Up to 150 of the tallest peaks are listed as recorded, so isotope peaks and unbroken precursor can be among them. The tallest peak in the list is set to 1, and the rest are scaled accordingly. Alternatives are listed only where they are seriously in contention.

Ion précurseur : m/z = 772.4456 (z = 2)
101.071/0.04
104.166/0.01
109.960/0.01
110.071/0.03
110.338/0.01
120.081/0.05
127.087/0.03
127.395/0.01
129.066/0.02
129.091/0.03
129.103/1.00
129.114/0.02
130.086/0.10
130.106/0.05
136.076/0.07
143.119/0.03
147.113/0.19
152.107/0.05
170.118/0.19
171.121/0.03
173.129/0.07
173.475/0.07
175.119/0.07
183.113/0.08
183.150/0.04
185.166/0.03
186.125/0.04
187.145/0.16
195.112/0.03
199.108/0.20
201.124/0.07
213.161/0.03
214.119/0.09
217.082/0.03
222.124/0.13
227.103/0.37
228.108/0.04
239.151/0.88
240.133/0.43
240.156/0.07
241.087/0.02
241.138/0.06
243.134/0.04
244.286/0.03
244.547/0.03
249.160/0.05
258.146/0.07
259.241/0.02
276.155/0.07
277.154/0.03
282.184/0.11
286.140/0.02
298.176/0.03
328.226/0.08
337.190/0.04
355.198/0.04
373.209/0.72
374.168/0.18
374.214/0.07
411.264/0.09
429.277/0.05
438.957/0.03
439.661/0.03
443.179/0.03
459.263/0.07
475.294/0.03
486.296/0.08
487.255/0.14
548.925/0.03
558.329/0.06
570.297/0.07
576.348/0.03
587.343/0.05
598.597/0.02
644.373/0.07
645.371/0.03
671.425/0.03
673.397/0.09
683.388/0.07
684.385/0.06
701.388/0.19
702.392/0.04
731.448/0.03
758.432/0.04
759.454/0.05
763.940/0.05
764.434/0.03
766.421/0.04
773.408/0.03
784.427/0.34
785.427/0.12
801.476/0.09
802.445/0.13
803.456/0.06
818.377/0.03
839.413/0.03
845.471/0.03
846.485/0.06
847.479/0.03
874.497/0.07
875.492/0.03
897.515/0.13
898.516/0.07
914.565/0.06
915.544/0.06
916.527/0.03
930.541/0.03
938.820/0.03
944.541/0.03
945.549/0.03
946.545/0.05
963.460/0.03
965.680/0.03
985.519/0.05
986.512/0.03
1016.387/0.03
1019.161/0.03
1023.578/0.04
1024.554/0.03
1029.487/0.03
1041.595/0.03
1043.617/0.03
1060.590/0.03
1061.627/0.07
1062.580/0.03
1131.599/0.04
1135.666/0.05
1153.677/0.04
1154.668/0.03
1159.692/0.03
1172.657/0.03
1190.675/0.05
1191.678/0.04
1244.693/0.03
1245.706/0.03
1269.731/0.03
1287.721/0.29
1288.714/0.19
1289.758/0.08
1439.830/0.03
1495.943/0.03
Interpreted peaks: 147.11 = y1; 276.16 = y2; 373.21 = y3; 486.30 = y4; 587.34 = y5; 801.48 = y6; 914.57 = y7; 1061.63 = y8; 1190.68 = y9; 1287.72 = y10; 644.37 = y10²⁺; 129.10 = y1-H2O; 130.09 = y1-NH3; 258.15 = y2-H2O; 355.20 = y3-H2O; 1043.62 = y8-H2O; 1172.66 = y9-H2O; 1269.73 = y10-H2O; 239.15 = b2-H2O; 240.13 = b2-NH3; 337.19 = b3-NH3; 1153.68 = b9-H2O; 101.07 = a1; 763.94 = p-NH3²⁺; 475.29 = internal-FLK(hib); 487.26 = internal-PEFL; 701.39 = internal-PEFLK(hib); 120.08 = F immonium; 130.11 = y1-H2O M+1; 240.16 = b2-H2O M+1; 241.14 = b2-NH3 M+1; 374.21 = y3 M+1; 702.39 = internal-PEFLK(hib) M+1; 1191.68 = y9 M+1; 1288.71 = y10 M+1
ID: QKPEFLK(hib)TIPEK (prob. 0.90)
Mods: hydroxyisobutyrylation on K7 | Formula: C72H118N16O21 | Calculated monoisotopic mass: 1542.8657 Da | Share of listed intensity explained: 48% | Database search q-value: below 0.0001 | From protein: Glutathione S-transferase Mu 1 (Gstm1, P10649) | Protein positions: 123-134 | Residues whose order the peaks leave open: Q1-K2

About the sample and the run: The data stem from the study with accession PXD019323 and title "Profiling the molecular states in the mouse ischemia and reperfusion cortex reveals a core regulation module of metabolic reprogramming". The origin of the sample is Mus musculus. Enzymatic digestion was performed using trypsin. Note that the data were acquired on Q Exactive Plus with HCD fragmentation.